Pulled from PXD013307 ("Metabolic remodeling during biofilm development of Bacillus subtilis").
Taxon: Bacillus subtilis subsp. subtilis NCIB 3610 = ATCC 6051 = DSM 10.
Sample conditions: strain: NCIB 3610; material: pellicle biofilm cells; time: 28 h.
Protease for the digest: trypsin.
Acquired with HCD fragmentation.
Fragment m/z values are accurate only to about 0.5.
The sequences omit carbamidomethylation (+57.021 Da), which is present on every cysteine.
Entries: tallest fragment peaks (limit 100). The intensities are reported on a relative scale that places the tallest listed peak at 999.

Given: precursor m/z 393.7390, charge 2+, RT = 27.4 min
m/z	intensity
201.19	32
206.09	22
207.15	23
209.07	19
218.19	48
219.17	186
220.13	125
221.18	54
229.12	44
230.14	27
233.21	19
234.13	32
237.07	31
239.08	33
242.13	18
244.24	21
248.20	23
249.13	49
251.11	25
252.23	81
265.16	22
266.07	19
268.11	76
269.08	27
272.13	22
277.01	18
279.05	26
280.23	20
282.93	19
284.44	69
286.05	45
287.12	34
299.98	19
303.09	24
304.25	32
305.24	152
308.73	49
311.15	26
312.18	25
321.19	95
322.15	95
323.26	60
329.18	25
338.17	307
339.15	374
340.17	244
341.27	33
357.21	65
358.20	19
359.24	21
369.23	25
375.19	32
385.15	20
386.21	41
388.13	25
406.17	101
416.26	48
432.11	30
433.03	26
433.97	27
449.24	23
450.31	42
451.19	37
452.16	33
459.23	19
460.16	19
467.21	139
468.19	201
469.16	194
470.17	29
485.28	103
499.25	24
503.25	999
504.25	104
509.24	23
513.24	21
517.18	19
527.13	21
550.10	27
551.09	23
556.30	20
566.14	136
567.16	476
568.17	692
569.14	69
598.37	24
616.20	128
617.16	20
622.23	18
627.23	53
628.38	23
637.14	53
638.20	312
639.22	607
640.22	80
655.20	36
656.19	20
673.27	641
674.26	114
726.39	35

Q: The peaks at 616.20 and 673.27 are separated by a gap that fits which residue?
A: Subtraction gives 57.07, which matches the residue mass of glycine (G) (57.02).

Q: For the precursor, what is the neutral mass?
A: The calculation (m/z − 1.00728) × 2 returns 785.463 Da.

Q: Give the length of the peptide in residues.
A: It has 8 residues.

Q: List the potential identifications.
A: IGLPTSAK, probability 0.99

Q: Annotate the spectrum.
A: 218.19 is y2 | 305.24 is y3 | 406.17 is y4 | 503.25 is y5 | 252.23 is y5 2+ | 616.20 is y6 | 673.27 is y7 | 485.28 is y5-H2O | 504.25 is y5 isotope | 617.16 is y6 isotope | 674.26 is y7 isotope

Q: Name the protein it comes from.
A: Glycolate oxidase subunit GlcD (glcD, P94535), residues 267 to 274.

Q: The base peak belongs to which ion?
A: That peak, m/z 503.25, is y5: the last 5 residues (PTSAK), charge 1+.